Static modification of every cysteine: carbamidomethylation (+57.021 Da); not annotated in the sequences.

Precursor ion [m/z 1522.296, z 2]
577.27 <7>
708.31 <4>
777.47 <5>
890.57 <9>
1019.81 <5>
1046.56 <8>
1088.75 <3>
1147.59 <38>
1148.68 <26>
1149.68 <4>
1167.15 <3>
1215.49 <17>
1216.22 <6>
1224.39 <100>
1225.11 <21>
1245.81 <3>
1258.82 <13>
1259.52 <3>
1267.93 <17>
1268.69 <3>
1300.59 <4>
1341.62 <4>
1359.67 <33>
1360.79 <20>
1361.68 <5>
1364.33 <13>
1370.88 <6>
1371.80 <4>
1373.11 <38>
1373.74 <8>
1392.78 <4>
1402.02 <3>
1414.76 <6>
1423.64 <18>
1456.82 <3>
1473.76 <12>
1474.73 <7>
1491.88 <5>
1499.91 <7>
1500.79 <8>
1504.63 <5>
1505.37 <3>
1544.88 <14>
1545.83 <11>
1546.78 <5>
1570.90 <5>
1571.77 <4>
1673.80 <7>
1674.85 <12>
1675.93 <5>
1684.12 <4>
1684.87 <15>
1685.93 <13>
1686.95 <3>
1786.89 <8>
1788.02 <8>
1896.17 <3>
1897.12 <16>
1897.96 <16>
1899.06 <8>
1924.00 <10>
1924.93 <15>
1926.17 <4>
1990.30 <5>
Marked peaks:
577.27  y4
777.47  y6 +TV
890.57  y7 +L
1046.56  y9 +GV
1147.59  y10 +T
1359.67  y12 +PD
1473.76  y13 +N
1544.88  y14 +A
1673.80  y15 +E
1786.89  y16 +L
1924.00  y17 +H
1224.39  y22^2
1267.93  y23^2 +S
1373.11  y25^2 +PL
1423.64  y26^2 +T
1370.88  b13
1499.91  b14 +E
1570.90  b15 +A
1684.87  b16 +N
1897.12  b18 +PD
1341.62  y12-H2O
1456.82  y13-NH3
1258.82  y23-H2O^2
1148.68  y10 M+1
1360.79  y12 M+1
1371.80  b13 M+1
1474.73  y13 M+1
1500.79  b14 M+1
1545.83  y14 M+1
1571.77  b15 M+1
1685.93  b16 M+1
1788.02  y16 M+1
1897.96  b18 M+1
Best match: VVTPLSPPTN[Deamidated]LHLEANPDTGVLTVSWER, probability 85%
Theoretical neutral mass: 3042.5662 Da | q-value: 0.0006 | Taxon: Homo sapiens | Observed mass: 3042.577 Da | Order not shown by the fragments: P4-L5, P7-L11, P17-D18, G20-V21, T23-V24, S25-R28

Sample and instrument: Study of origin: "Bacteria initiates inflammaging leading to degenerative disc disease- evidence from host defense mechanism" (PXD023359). The sample material stems from Homo sapiens. Conditions of this sample: clinical group: herniated disc. The peptides result from digestion with trypsin. The spectra come from LTQ Orbitrap Velos, and fragmentation was by CID. Expect fragment mass errors of up to 0.5 m/z.